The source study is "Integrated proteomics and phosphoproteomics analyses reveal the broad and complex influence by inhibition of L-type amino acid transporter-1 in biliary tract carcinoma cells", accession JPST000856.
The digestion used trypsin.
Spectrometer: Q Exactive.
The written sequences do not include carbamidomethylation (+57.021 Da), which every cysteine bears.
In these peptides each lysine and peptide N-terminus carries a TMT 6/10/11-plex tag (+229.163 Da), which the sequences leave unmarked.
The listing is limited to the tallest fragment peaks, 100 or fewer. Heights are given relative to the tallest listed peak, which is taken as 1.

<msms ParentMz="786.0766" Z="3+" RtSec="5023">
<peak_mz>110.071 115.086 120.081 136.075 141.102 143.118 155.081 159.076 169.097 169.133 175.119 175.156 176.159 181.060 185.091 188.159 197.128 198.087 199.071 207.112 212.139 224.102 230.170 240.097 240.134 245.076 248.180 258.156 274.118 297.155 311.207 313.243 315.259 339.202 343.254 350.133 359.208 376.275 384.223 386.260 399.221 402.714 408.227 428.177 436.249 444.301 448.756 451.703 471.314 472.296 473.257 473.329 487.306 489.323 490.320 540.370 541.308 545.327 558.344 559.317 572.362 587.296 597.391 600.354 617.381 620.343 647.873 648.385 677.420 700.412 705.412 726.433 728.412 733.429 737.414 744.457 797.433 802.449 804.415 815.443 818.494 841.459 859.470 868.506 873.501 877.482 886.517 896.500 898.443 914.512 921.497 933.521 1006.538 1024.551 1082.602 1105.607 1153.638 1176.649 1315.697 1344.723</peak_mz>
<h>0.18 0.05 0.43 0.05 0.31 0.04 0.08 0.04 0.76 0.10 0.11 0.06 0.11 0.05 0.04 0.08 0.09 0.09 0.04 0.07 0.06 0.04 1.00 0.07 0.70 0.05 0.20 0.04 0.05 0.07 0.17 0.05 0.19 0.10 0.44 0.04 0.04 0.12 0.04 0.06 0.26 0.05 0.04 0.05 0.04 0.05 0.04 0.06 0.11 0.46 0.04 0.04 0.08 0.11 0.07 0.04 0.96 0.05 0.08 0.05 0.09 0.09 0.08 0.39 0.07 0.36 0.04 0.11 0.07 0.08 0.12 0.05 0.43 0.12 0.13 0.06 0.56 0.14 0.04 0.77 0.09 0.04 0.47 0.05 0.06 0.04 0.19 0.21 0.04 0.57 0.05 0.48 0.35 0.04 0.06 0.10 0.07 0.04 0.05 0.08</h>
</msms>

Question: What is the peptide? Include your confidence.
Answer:
#1 LEQQSVPAAVFGS(ph)LKED (prob. 99%)

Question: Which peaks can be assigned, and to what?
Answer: Imm-F (120.081) | int. PA-CO (141.102) | int. PA (169.097) | int. VP-CO (169.133) | int. VP (197.128) | intact tag (230.170) | int. PAA (240.134) | y2-H2O (245.076) | a1 (315.259) | int. VPAA (339.202) | b1 (343.254) | a2 (444.301) | b2 (472.296) | int. KE (487.306) | a3 (572.362) | b3 (600.354) | y3 (620.343) | a4 (700.412) | b4 (728.412) | y4 (733.429) | b5-H2O (797.433) | y5-H3PO4 (802.449) | b5 (815.443) | y6-H3PO4 (859.470) | a6 (886.517) | b6-H2O (896.500) | b6 (914.512) | y7-H3PO4 (1006.538) | b8 (1082.602) | y8-H3PO4 (1105.607) | b9 (1153.638) | y9-H3PO4 (1176.649) | y11-H3PO4 (1344.723)

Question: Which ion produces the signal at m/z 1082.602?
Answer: m/z 1082.602 is identified as b8, representing the first 8 residues (LEQQSVPA), charge 1+.